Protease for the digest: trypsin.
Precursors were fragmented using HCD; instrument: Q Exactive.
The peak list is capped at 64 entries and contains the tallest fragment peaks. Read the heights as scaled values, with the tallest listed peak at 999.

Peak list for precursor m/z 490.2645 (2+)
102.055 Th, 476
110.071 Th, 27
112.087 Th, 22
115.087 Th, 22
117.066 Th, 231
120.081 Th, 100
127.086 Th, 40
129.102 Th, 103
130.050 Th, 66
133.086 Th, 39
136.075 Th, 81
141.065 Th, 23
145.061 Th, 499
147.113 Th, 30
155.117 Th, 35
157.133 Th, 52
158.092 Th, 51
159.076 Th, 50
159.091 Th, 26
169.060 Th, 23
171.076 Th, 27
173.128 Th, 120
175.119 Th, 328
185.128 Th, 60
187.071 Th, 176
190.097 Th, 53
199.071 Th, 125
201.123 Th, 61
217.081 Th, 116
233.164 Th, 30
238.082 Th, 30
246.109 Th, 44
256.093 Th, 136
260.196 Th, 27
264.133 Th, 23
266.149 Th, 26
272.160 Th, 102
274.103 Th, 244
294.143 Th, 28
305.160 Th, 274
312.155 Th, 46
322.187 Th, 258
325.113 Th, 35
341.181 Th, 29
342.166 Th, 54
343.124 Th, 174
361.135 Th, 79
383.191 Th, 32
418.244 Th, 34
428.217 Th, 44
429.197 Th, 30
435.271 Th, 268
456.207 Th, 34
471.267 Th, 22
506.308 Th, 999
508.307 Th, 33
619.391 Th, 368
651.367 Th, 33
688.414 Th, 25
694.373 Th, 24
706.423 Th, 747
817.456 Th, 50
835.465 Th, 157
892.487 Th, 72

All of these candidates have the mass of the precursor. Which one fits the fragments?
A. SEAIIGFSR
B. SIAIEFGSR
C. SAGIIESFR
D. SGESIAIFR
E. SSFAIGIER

D, i.e. SGESIAIFR.

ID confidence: confident, 99%
Ion assignments: 102.055 imm. E, 112.087 imm. R-NH3, 117.066 a_2, 120.081 imm. F, 145.061 b_2, 157.133 internal IA-CO, 158.092 y_1-NH3, 159.076 internal GE-CO, 169.060 internal GE-H2O, 173.128 internal SI-CO, 175.119 y_1, 185.128 internal IA, 187.071 internal GE, 199.071 internal ES-H2O, 201.123 internal SI, 217.081 internal ES, 246.109 a_3, 256.093 b_3-H2O, 272.160 internal SIA, 274.103 b_3, 305.160 y_2-NH3, 322.187 y_2, 343.124 b_4-H2O, 361.135 b_4, 435.271 y_3, 456.207 b_5-H2O, 506.308 y_4, 619.391 y_5, 688.414 y_6-H2O, 706.423 y_6, 817.456 y_7-H2O, 835.465 y_7, 892.487 y_8